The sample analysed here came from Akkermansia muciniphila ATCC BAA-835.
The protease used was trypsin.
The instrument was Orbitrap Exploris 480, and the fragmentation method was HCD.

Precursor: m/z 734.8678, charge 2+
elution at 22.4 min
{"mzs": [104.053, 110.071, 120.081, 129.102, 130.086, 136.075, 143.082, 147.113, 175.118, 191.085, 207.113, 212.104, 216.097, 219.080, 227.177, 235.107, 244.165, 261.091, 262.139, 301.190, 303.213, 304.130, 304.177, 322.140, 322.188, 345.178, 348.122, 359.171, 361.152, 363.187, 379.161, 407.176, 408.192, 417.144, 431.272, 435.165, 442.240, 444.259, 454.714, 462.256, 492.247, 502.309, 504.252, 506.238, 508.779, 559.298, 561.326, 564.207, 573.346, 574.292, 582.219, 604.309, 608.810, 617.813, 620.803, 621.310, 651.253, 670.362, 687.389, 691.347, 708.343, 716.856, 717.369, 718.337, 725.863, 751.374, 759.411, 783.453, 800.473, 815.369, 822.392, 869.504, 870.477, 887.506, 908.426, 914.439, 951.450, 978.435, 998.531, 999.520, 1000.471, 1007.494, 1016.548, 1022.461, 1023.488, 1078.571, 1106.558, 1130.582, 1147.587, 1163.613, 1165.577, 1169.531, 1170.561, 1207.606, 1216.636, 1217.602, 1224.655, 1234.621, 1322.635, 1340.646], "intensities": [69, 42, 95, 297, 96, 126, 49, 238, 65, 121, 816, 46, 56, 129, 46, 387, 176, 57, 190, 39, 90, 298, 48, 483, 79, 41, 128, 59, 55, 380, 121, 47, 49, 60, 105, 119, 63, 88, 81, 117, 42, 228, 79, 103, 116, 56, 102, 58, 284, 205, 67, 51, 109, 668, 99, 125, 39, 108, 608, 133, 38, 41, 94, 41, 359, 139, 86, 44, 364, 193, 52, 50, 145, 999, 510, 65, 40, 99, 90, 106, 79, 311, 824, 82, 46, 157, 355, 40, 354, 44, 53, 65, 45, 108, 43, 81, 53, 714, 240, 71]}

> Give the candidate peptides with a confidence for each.
SFSMESLNAAQRK [very high]

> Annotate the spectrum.
104.053: immonium M, 120.081: immonium F, 129.102: y(1)-H2O, 130.086: y(1)-NH3, 143.082: internal AA, 147.113: y(1), 191.085: internal SM-CO, 207.113: a(2), 219.080: internal SM, 235.107: b(2), 261.091: internal ME, 303.213: y(2), 304.130: b(3)-H2O, 322.140: b(3), 348.122: internal SME, 431.272: y(3), 435.165: b(4)-H2O, 444.259: y(8) 2+, 502.309: y(4), 508.779: y(9) 2+, 564.207: b(5)-H2O, 573.346: y(5), 574.292: y(10) 2+, 582.219: b(5), 608.810: y(11)-H2O 2+, 617.813: y(11) 2+, 670.362: y(6)-NH3, 687.389: y(6), 691.347: y(12) 2+, 725.863: precursor-H2O 2+, 783.453: y(7)-NH3, 800.473: y(7), 870.477: y(8)-NH3, 887.506: y(8), 998.531: y(9)-H2O, 999.520: y(9)-NH3, 1016.548: y(9), 1147.587: y(10), 1217.602: y(11)-NH3, 1234.621: y(11)
Probable second peptide in the scan: RFPGYATDVVTDK/2 at m/z 734.87, with 262.139: y(2), 304.177: b(2), 363.187: y(3), 462.256: y(4), 561.326: y(5), 621.310: b(5), 908.426: b(8), 1007.494: b(9), 1106.558: b(10), 1165.577: y(11), 1207.606: b(11), 1322.635: b(12)